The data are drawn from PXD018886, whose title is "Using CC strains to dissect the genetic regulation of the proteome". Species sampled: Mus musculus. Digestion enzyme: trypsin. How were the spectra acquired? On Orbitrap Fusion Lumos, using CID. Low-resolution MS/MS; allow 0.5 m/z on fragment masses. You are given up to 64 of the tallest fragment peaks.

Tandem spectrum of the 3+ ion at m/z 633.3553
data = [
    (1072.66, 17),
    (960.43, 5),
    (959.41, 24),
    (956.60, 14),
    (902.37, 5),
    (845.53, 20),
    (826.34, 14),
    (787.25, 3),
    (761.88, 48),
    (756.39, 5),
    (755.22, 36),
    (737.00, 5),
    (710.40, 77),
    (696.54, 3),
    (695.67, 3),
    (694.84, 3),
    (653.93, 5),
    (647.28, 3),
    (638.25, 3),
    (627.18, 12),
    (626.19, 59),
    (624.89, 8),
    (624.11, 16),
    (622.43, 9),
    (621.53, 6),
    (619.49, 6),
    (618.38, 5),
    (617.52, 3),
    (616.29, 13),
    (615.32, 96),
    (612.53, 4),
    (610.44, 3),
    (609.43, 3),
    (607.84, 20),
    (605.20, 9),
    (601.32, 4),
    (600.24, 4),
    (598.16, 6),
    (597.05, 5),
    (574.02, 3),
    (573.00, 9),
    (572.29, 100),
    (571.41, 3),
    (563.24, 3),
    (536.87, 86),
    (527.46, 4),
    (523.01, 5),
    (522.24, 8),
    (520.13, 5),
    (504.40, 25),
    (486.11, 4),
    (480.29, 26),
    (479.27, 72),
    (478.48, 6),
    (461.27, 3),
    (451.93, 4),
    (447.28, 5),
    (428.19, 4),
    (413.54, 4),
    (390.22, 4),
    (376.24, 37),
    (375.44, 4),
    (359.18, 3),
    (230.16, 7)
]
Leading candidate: [TMT6plex]-EYLPIGGLAEFCK[TMT6plex] [99%]
PTMs: a TMT 6/10/11-plex tag on the N-terminus and a TMT 6/10/11-plex tag on K13
Molecular formula: C83[13C]8H142N16[15N]2O23S
Calculated mass: 1897.0425 Da
Protein match: Aspartate aminotransferase, mitochondrial (Got2, P05202)
Species: Mus musculus
Measured neutral mass: 1897.044 Da
Order not shown by the fragments: E1-Y2, L3-I5
Peak annotations: y1+ = 376.24; b6++ = 451.93; y2+ = 479.27; b2+ = 522.24; y8++ = 527.46; b8++ = 536.87; b9++ = 572.29; y3+ = 626.19; y3+ isotope = 627.18; b11++ = 710.40; y4+ = 755.22; y4+ isotope = 756.39; b12++ = 761.88; y5+ = 826.34; b5+ = 845.53; b6+ = 902.37; b7+ = 959.41; b7+ isotope = 960.43; b8+ = 1072.66